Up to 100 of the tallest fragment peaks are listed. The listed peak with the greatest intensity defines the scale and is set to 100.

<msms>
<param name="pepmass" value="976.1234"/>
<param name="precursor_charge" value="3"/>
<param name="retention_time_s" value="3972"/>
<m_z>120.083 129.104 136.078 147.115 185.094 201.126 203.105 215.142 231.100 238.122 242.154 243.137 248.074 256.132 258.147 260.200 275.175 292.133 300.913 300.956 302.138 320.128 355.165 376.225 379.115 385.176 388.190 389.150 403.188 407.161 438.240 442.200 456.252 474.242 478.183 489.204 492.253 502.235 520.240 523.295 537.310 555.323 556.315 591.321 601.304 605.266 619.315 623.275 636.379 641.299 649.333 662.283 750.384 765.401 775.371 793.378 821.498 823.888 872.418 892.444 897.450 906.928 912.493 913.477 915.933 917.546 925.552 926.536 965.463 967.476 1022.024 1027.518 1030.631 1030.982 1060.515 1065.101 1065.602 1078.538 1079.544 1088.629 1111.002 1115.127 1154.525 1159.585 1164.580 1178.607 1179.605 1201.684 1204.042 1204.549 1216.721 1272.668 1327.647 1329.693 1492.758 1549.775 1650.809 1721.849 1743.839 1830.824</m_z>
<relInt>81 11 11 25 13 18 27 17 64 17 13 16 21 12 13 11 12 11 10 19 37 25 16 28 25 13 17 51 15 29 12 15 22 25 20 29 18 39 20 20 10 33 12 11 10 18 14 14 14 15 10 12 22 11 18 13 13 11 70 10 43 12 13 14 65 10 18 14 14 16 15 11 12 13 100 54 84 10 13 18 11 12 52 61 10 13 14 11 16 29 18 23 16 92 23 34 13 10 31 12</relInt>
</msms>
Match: DGFSLVSC(+57.02)MVSPGFDYHDFELFTQK (secure, 99%)
Modified residues: carbamidomethylation on C8
Formula: C133H188N30O41S2
Intensity explained: 38%
Order not shown by the fragments: D1-F3, G13-D15, F19-E20
Peak assignments: y1 at 147.115, y2 at 275.175, y3 at 376.225, y4 at 523.295, y5 at 636.379, y7 at 912.493, y8 at 1027.518, y9 at 1164.580, y10 at 1327.647, y13(2+) at 823.888, y14 at 1743.839, y14(2+) at 872.418, y15 at 1830.824, y15(2+) at 915.933, y16(2+) at 965.463, y17(2+) at 1030.982, y18(2+) at 1111.002, y19(2+) at 1154.525, y20(2+) at 1204.042, b3 at 320.128, b4 at 407.161, b5 at 520.240, b6 at 619.315, y1-H2O at 129.104, y2-NH3 at 258.147, y15-H2O(2+) at 906.928, b4-H2O at 389.150, b5-H2O at 502.235, b6-H2O at 601.304, a3 at 292.133, a5 at 492.253, a6 at 591.321, internal SC(+57.02)M at 379.115, internal VSC(+57.02)M at 478.183, Imm-F at 120.083, Imm-Y at 136.078, y20(2+) M+1 at 1204.549
Likely co-fragmented peptide: TEATGYGLVYFTEEMLK (2+, m/z 976.49): b2 at 231.100, y2 at 260.200, b3 at 302.138, b4 at 403.188, b6 at 623.275, y5 at 649.333, y6 at 750.384, b8 at 793.378, y7 at 897.450, y8 at 1060.515, y9 at 1159.585, y10 at 1272.668, y11 at 1329.693, y12 at 1492.758, y13 at 1549.775

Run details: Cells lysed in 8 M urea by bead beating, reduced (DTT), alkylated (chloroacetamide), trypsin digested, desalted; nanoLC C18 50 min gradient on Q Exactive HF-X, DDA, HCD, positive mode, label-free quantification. The sample: material: bacterial cells; medium: meat simulation medium; time: exponential growth phase. Proteins were subjected to digestion with trypsin. The fragmentation method was HCD, and the measurements were made on Q Exactive HF-X.